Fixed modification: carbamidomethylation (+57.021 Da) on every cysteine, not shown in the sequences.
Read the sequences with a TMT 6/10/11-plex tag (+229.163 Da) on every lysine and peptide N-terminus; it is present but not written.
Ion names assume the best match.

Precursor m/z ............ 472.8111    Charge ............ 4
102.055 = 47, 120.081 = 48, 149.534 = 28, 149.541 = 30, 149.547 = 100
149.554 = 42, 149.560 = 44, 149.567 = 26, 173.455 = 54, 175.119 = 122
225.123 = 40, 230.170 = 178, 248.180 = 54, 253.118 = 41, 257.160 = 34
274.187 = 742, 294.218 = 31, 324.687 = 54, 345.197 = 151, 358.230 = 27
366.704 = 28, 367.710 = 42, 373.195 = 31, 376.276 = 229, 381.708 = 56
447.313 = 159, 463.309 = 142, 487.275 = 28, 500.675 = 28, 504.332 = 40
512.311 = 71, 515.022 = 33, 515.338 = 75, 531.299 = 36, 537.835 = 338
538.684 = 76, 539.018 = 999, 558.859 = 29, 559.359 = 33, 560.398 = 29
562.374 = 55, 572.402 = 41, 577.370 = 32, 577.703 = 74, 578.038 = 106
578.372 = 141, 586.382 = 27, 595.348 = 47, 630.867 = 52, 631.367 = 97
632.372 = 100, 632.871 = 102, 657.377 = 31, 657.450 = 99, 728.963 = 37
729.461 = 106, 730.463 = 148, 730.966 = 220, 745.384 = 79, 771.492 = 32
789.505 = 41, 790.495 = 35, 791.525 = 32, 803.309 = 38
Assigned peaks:
y1 175.119
y2 274.187
b1++ 294.218
b5++ 515.338
b7+++ 500.675
b8+++ 539.018
y2-NH3 257.160
cleaved tag 230.170
Match: KLTLDKLDVR
Reliability: probable
Next best: nothing close
Chemical formula: C77[13C]12H157N18[15N]3O22; Calculated monoisotopic mass: 1887.2126 Da; Matched intensity: 36%; Bond coverage: 5 of 9; Taxon: Homo sapiens; Precursor neutral mass: 1887.215 Da; Order not shown by the fragments: L2-D5, K6-L7

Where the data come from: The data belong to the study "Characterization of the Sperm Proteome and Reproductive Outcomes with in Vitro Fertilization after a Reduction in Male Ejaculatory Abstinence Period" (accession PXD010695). The biological material was derived from Homo sapiens. Recorded for this sample: material: sperm from semen; clinical group: normal. Cleavage enzyme: trypsin. Fragmentation by HCD; spectra measured on Orbitrap Fusion.